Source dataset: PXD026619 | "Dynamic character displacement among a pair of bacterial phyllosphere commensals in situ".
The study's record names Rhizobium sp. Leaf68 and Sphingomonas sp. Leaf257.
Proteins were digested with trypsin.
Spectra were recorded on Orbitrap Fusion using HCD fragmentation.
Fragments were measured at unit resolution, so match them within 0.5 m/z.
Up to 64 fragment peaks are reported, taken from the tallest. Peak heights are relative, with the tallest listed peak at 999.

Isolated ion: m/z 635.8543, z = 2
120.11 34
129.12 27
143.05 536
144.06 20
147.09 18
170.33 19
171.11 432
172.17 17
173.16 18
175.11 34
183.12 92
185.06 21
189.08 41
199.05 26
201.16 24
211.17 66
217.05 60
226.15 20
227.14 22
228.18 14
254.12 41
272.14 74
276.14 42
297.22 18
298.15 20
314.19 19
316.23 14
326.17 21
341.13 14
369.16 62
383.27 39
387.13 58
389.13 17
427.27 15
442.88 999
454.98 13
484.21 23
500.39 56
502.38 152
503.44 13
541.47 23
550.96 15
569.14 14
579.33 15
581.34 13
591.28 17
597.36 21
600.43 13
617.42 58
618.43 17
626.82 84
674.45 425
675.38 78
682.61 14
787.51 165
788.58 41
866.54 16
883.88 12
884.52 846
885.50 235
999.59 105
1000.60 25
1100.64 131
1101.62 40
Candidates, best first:
#1 AVTDPLGDLLTR 99%
Theoretical neutral mass: 1269.6929 Da
Mass error: +0.9 ppm
Intensity explained: 84%
Bonds covered: 9 of 11
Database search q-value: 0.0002
Source protein: Small ribosomal subunit protein uS8 (rpsH, A0ABU5LV86)
Measured neutral mass: 1269.694 Da
Order taken from the database: A1-V2
Ion assignments:
175.11: y1+ +R
276.14: y2+ +T
502.38: y4+ +LL
617.42: y5+ +D
674.45: y6+ +G
787.51: y7+ +L
884.52: y8+ +P
442.88: y8++
999.59: y9+ +D
500.39: y9++
1100.64: y10+ +T
171.11: b2+ +AV
272.14: b3+ +T
387.13: b4+ +D
484.21: b5+ +P
597.36: b6+ +L
254.12: b3-H2O+
369.16: b4-H2O+
143.05: a2+
626.82: p-H2O++
503.44: y4+ M+1
618.43: y5+ M+1
675.38: y6+ M+1
788.58: y7+ M+1
885.50: y8+ M+1
1000.60: y9+ M+1
1101.62: y10+ M+1